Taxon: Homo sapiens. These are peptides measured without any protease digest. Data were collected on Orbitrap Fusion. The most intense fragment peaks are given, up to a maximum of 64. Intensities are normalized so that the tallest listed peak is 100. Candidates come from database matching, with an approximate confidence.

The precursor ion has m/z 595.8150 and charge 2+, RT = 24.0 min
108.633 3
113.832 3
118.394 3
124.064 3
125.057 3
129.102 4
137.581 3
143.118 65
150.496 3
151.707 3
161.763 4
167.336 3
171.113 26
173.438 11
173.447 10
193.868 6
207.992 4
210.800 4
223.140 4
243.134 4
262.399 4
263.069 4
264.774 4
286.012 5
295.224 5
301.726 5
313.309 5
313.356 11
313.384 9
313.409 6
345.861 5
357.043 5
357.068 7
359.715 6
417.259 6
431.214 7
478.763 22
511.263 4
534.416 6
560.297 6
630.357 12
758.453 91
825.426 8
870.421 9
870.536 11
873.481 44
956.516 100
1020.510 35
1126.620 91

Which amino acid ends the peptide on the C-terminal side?
Leucine or isoleucine (L/I).

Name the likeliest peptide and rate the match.
AVM[Oxidation]DKRVNEL (confidence 99%)

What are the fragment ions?
630.357 [y(5)] | 758.453 [y(6)] | 873.481 [y(7)] | 1020.510 [y(8)] | 560.297 [y(9)^2] | 171.113 [b(2)] | 243.134 [y(2)-H2O] | 956.516 [y(8)-CH4SO] | 143.118 [a(2)] | 263.069 [internal-M[Oxidation]D]